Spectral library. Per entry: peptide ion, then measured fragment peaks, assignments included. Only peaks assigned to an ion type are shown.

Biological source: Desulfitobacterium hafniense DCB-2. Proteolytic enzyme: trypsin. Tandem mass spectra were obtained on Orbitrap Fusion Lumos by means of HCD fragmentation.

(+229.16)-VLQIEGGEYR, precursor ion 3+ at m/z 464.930
101.071 10 imm(Q)
102.055 20 imm(E)
115.051 5 int(GG)
136.076 23 imm(Y)
158.093 14 y1-NH3
159.077 3 int(EG-CO)
169.061 6 int(EG-H2O)
175.120 27 y1
187.072 9 int(EG)
230.171 37 tag ion
244.094 8 int(EGG)
301.245 23 a1
321.157 19 y2-NH3
329.240 71 b1
338.183 49 y2
414.329 9 a2
442.324 95 b2
449.216 4 y3-H2O
467.227 4 y3
524.248 8 y4
542.388 20 a3
564.243 5 y5-NH3
570.383 100 b3
581.269 67 y5
655.472 4 a4
666.440 4 b4-NH3
683.467 13 b4
692.301 18 y6-H2O
710.311 37 y6
823.395 9 y7
Estimated confidence: 0.99

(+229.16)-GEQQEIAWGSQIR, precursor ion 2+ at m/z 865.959
101.071 9 imm(Q)
158.093 16 y1-NH3
159.092 31 imm(W)
175.120 42 y1
216.099 9 int(SQ)
230.171 44 tag ion
240.099 12 int(EQ-H2O)
244.109 5 int(WG)
258.109 10 int(EQ)
258.125 9 int(AW)
259.198 8 a1
271.178 12 y2-NH3
273.120 5 int(GSQ)
287.193 20 b1
288.204 9 y2
368.158 5 int(EQQ-H2O)
386.169 6 int(EQQ)
388.241 29 a2
416.236 38 b2
503.296 6 y4
516.300 13 a3
543.291 6 y5-NH3
544.295 32 b3
560.317 18 y5
644.359 17 a4
672.354 36 b4
729.370 10 y6-NH3
746.397 19 y6
773.402 30 a5
784.371 7 b5-NH3
801.397 100 b5
817.434 30 y7
857.445 12 precursor-NH3++
886.486 16 a6
914.481 55 b6
930.518 33 y8
957.523 8 a7
968.492 5 b7-NH3
985.519 67 b7
1059.561 22 y9
1143.604 7 a8
1170.594 7 y10-NH3
1171.598 10 b8
1187.620 20 y10
1228.619 10 b9
1298.649 9 y11-NH3
1444.719 7 y12
Estimated confidence: 0.99